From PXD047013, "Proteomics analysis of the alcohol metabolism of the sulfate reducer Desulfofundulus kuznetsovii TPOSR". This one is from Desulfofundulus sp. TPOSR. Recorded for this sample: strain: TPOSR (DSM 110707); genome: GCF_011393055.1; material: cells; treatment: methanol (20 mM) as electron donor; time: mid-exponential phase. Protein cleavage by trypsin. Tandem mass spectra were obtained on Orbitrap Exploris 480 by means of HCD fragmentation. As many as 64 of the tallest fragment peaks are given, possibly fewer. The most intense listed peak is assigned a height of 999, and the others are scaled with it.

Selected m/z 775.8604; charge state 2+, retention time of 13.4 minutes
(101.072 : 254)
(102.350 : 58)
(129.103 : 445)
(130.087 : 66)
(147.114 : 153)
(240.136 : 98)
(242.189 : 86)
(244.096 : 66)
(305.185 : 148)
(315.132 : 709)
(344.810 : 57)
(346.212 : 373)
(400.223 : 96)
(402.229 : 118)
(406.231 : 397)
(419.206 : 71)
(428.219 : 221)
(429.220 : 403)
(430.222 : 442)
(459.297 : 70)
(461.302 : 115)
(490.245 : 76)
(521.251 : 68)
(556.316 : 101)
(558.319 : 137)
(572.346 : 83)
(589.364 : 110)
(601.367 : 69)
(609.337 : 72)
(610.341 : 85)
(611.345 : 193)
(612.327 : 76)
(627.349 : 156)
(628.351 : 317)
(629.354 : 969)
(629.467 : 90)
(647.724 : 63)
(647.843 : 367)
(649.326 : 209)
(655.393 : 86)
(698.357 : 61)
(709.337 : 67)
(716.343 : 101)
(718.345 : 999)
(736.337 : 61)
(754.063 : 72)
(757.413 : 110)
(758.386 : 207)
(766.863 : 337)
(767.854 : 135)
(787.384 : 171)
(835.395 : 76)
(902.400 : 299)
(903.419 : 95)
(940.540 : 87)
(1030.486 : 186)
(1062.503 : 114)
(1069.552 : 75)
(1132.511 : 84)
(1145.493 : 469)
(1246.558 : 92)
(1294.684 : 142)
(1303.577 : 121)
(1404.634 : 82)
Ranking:
1. DFRAPEADQDTGTK (confidence 99%)
Monoisotopic mass: 1549.7009 Da
Precursor mass error: +3.5 ppm
Explained intensity: 47%
Cleavages seen: 11 of 13
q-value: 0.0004
Order not shown by the fragments: F2-R3, P5-E6
Annotation: 147.114 (y1), 305.185 (y3), 406.231 (y4), 521.251 (y5), 649.326 (y6), 835.395 (y8), 1132.511 (y11), 718.345 (y13²⁺), 419.206 (b3), 490.245 (b4), 716.343 (b6), 787.384 (b7), 902.400 (b8), 1030.486 (b9), 1145.493 (b10), 1246.558 (b11), 1303.577 (b12), 1404.634 (b13), 129.103 (y1-H2O), 130.087 (y1-NH3), 709.337 (y13-H2O²⁺), 766.863 (precursor-H2O²⁺), 315.132 (int(ADQ)), 101.072 (imm. Q)